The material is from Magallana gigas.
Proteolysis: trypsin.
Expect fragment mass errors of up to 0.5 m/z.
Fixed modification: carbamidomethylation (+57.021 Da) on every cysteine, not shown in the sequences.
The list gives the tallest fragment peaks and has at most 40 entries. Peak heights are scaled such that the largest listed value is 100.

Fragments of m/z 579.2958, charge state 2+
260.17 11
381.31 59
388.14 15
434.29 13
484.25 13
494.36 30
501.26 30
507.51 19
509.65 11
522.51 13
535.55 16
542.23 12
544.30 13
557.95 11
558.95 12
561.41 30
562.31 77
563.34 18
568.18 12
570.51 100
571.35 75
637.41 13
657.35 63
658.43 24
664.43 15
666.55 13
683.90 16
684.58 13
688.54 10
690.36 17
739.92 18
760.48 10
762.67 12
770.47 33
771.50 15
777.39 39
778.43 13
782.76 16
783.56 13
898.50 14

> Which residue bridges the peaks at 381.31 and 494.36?
It works out to 113.05, which fits leucine or isoleucine (L/I) (residue mass 113.08).

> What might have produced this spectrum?
1. SGDQLYISFK	confident

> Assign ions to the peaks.
381.31: y3
494.36: y4
657.35: y5
770.47: y6
898.50: y7
507.51: y8++
260.17: b3
388.14: b4
501.26: b5
664.43: b6
777.39: b7
484.25: b5-NH3
570.51: prec-H2O++
658.43: y5 M+1
771.50: y6 M+1
778.43: b7 M+1

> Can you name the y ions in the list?
y3, y4, y5, y6, y7 and y8.

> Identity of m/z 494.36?
The peak at m/z 494.36 is the ion y4, which here means the last 4 residues (ISFK), charge 1+.

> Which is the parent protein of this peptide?
Ankyrin-2 (CGI_10019530, K1Q086), residues 1617 to 1626 (other genes whose proteins hold it: 1).

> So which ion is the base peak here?
Ion: prec-H2O++. m/z: 570.51. Corresponds to the whole peptide after loss of water.